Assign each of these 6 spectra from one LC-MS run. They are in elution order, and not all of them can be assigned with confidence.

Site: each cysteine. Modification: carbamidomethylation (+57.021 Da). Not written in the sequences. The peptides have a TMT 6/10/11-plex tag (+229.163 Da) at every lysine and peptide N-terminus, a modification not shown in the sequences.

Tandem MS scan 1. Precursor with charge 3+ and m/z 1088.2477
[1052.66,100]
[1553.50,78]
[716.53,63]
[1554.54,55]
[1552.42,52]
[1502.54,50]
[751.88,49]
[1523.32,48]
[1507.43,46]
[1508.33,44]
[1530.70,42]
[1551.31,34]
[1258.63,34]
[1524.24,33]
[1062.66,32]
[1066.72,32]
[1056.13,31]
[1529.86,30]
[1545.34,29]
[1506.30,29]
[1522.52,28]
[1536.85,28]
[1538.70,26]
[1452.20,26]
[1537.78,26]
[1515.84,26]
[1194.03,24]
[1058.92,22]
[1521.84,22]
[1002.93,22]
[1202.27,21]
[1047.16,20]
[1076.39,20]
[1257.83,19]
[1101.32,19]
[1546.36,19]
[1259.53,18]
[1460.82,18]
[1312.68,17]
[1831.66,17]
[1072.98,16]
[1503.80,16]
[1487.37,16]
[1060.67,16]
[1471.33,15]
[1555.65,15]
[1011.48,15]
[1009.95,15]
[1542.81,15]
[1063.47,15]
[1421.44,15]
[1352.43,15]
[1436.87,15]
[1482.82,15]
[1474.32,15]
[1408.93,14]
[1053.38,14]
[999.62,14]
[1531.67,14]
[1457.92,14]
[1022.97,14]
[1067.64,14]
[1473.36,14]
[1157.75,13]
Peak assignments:
1502.54: y11
751.88: y11++
1002.93: y15++
1202.27: y19++
1460.82: y23++
1258.63: b9
1257.83: b18++
1421.44: b21++ +VVE
1259.53: b9 13C
Candidates:
1. INAW(+31.99)NSPTLPIYEPGLKEVVESCR [35%]

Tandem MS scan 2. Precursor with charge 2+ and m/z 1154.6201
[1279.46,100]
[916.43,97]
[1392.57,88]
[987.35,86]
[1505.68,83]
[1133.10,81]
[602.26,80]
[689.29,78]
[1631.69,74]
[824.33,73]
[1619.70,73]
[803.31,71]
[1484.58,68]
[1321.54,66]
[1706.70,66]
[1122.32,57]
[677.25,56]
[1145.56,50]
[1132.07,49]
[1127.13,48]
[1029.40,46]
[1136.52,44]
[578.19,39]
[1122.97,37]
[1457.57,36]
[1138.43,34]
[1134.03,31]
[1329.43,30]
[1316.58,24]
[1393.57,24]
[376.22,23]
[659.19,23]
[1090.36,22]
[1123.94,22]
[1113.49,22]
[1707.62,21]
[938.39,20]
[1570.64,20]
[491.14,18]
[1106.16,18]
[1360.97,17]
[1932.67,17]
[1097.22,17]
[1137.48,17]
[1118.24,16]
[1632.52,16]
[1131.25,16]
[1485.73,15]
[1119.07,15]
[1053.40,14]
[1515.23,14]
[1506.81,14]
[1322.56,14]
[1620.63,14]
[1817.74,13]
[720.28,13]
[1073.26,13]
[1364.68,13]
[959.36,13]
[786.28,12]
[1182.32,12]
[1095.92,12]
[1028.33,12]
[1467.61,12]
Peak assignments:
376.22: y1 +K
602.26: y3 +PE
689.29: y4 +S
803.31: y5 +N
916.43: y6 +L
1029.40: y7 +I
1321.54: y9 +YE
1484.58: y10 +Y
1631.69: y11 +F
1817.74: y13 +SV
491.14: b2 +NF
578.19: b3 +S
677.25: b4 +V
824.33: b5 +F
987.35: b6 +Y
1279.46: b8 +YE
1392.57: b9 +I
1505.68: b10 +L
1619.70: b11 +N
1706.70: b12 +S
786.28: y5-NH3
1467.61: y10-NH3
659.19: b4-H2O
959.36: a6
1145.56: prec-H2O++
1322.56: y9 13C
1393.57: b9 13C
1485.73: y10 13C
1506.81: b10 13C
1620.63: b11 13C
1632.52: y11 13C
1707.62: b12 13C
Candidates:
1. NFSVFYYEILNSPEK [99%]
Bonds covered: 11 of 14
Termini: one end was not made by the enzyme

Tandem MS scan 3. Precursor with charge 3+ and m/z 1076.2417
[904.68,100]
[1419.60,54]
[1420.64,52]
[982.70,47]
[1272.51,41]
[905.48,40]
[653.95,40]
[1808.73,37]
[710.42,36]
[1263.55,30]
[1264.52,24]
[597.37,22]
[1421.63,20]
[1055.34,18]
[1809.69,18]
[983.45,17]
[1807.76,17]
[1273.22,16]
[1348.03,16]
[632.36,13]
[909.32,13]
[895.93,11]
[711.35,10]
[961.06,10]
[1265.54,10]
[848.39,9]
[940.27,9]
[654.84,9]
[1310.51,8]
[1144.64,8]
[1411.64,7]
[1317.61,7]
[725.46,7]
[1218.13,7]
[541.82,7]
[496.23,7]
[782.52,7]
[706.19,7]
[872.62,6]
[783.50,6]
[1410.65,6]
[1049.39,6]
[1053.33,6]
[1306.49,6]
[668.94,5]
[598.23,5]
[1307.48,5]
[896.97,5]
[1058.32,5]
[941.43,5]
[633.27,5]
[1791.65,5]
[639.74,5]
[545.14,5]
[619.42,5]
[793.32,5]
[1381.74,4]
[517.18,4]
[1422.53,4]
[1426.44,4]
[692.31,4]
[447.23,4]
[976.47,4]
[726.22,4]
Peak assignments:
793.32: y4
940.27: y5 +M(+15.99)
1053.33: y6 +L
1263.55: y8 +PL
632.36: y8++
1410.65: y9 +F
1807.76: y12 +PWN
904.68: y12++
961.06: y13++ +I
496.23: b2 +HE
692.31: b4 +PV
848.39: b6 +GV
597.37: b9++ +CGQ
1306.49: b10 +I
653.95: b10++
1419.60: b11 +I
710.42: b11++
909.32: b14++ +PWN
982.70: b15++ +F
1426.44: b22++
1272.51: b20-H2O++
941.43: y5 13C
1264.52: y8 13C
1307.48: b10 13C
1420.64: b11 13C
Candidates:
1. HEPVGVCGQIIPWNFPLLM(+15.99)QAW(+31.99)K [80%]

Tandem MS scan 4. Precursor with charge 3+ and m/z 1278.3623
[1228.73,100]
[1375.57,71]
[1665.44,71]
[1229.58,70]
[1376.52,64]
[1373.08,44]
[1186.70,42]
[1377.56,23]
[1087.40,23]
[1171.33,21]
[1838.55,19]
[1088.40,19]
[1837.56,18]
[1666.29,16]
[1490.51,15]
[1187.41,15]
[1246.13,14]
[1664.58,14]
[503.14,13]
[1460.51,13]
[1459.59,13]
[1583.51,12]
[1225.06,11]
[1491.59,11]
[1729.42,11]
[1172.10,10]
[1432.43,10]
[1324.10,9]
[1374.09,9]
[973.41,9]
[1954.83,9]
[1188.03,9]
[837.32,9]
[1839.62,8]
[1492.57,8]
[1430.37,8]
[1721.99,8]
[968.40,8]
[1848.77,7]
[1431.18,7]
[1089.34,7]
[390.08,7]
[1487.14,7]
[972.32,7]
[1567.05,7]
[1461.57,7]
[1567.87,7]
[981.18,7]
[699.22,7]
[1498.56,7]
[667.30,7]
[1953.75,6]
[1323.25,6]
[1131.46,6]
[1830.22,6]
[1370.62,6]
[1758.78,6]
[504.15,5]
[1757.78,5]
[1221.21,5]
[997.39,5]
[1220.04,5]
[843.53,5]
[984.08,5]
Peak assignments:
667.30: y3 +YQK
837.32: y5 +GL
968.40: y6 +M
1131.46: y7 +Y
1375.57: y9 +PF
1490.51: y10 +D
981.18: y12++ +LK
1186.70: y16++
1323.25: y19++ +GTD
1373.08: y20++ +V
1430.37: y21++ +D
1487.14: y22++ +I
1567.05: y23++ +C
390.08: b1 +C
503.14: b2 +L
699.22: b4 +PV
972.32: b6 +CI
1087.40: b7 +D
1459.59: b11
1757.78: b14 +NIA
1171.33: b17++ +LLK
1228.73: b18++ +D
1432.43: b21++ +PFY
1664.58: b25++ or y25++
1088.40: b7 13C
1376.52: y9 13C
1460.51: b11 13C
1491.59: y10 13C
1758.78: b14 13C
Candidates:
1. CLPVCIDVGTDNIALLKDPFYMGLYQK picked at isotope +2 [80%]
2. CLPVCIDVGTDN(+0.98)IALLKDPFYMGLYQK picked at isotope +1 [20%]
A deamidated peptide is hard to tell from a heavier isotope of the unmodified one.

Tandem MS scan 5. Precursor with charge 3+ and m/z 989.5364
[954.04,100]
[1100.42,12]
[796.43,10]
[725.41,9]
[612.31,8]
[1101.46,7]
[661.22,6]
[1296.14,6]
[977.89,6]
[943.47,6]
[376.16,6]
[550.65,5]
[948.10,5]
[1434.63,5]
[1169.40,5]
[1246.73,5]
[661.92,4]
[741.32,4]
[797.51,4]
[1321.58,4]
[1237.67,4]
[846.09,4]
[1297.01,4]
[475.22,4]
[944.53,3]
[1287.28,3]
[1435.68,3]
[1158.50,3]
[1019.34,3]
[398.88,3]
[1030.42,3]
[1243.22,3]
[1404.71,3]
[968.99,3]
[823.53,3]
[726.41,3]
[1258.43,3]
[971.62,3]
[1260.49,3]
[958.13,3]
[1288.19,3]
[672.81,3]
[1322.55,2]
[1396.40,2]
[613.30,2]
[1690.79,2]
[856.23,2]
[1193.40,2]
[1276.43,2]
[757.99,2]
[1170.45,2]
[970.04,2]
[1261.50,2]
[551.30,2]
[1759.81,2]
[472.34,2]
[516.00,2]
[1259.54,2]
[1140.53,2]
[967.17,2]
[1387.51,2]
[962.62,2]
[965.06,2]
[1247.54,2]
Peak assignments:
376.16: y1 +K
475.22: y2 +V
741.32: y4 +EH
1276.43: y8
1404.71: y9 +Q
968.99: y13++
725.41: b5
796.43: b6 +A
943.47: b7 +F
1158.50: b9 +SQ
1321.58: b10 +Y
1690.79: b13 +LQQ
1246.73: b19++
1296.14: b20++ +V
1258.43: y8-H2O
1387.51: y9-NH3
1140.53: b9-H2O
612.31: y3 or b4
726.41: b5 13C
797.51: b6 13C
944.53: b7 13C
1322.55: b10 13C
Candidates:
1. GLVLIAFSQYLQQCP(+15.99)FDEHVK [60%]
2. GLVLIAFSQYLQQCPFDEH(+15.99)VK [5%]
These differ only in where the modification sits.

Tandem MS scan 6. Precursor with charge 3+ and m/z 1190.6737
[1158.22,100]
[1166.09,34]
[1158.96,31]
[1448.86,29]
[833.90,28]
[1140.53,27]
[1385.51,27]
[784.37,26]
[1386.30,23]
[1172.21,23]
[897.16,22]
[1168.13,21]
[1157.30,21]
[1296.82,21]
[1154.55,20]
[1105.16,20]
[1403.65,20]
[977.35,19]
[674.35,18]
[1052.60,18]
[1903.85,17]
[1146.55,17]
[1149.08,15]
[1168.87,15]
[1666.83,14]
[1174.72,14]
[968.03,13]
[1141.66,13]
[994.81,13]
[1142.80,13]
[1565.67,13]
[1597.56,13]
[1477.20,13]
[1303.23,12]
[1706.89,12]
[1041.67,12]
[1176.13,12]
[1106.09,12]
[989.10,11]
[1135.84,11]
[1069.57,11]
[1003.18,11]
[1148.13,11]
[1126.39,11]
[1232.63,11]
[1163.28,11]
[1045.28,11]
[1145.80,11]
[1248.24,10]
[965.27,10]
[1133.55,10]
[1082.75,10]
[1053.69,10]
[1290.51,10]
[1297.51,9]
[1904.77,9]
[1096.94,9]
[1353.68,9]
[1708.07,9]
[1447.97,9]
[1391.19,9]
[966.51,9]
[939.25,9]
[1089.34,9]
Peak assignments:
674.35: y4
977.35: y7 +GMN(+0.98)
1290.51: y10 +ALE
1565.67: y13 +GFA
1903.85: y16 +PLQ
1303.23: y21++
1353.68: y22++ +T
1403.65: y23++ +V
965.27: b6
784.37: b10++
1666.83: b11 +V
833.90: b11++
939.25: b13++ +PL
1003.18: b14++ +Q
1105.16: b16++ +GF
1140.53: b17++ +A
1176.13: b18++ +A
1232.63: b19++ +L
1297.51: b20++ +E
1391.19: b22++ +GM
1448.86: b23++ +N(+0.98)
1089.34: y8-NH3
1477.20: b24++ or y24++
1597.56: y26++ or b26++
1904.77: y16 13C
Candidates:
1. FLQFVTGTSKVPLQGFAALEGMN(+0.98)GIQK [98%]
Bonds covered: 14 of 26

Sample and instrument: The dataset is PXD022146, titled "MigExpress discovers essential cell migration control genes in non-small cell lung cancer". The sample was obtained from Homo sapiens. Proteomes of 54 non-small cell lung cancer cell lines, classed by measured migration speed, were profiled to find genes whose expression differs between fast- and slow-migrating cells. Cell lines were multiplexed with TMT10plex together with a pooled reference, and each plex was fractionated before LC-MS. Protease used: trypsin. Acquisition details: instrument Orbitrap Fusion Lumos, fragmentation CID. Low-resolution MS/MS; allow 0.5 m/z on fragment masses.